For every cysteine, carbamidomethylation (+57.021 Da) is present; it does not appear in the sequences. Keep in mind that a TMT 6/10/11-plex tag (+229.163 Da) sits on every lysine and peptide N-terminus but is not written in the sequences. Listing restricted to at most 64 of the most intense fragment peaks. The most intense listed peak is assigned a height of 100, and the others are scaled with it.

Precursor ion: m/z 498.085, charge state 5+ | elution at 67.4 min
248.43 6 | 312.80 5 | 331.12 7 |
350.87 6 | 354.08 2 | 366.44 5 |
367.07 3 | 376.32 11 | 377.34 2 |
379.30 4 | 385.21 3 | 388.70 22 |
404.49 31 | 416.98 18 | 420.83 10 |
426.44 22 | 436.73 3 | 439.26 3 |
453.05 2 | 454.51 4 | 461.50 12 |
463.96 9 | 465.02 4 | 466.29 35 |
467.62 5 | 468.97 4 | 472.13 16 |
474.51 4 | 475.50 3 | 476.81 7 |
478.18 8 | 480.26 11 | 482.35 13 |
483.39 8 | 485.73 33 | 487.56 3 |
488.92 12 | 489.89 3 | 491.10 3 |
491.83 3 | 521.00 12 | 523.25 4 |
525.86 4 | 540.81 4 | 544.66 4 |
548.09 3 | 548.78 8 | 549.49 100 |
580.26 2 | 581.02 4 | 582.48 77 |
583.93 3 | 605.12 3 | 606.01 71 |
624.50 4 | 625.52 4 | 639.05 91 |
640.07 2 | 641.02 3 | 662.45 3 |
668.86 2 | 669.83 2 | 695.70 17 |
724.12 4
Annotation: 376.32 = y1+ | 521.00 = y7++ | 549.49 = y8++ | 606.01 = y9++ | 404.49 = y9+++ | 480.26 = b2+ | 582.48 = b8++ | 639.05 = b9++ | 426.44 = b9+++ | 695.70 = b10++ | 377.34 = y1+ iso1
What it could be:
1) HLATHFNLLIGAEAQHQK [98%]
Theoretical neutral mass: 2485.3960 Da | Matched intensity: 56% | Bonds covered: 6 of 17 | Protein: Liprin-beta-1 (PPFIBP1, Q86W92) | Neutral mass: 2485.389 Da | Stretches of unproven order: H1-L2, A3-L8, A12-Q17

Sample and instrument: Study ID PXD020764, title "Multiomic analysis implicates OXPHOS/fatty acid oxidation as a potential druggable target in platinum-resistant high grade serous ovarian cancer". Material from Homo sapiens was analysed. Experimental condition: material: cells; health: high grade serous ovarian cancer; extract: acetyl-lysine peptide enrichment (acetylome); multiplexed conditions: cell line pairs (platinum-sensitive and resistant), carboplatin 8 h, 24 h or vehicle, plus bridge channel. Digest: trypsin. The instrument in this experiment was Orbitrap Fusion; ions were fragmented by CID. Fragment tolerance: 0.5 m/z.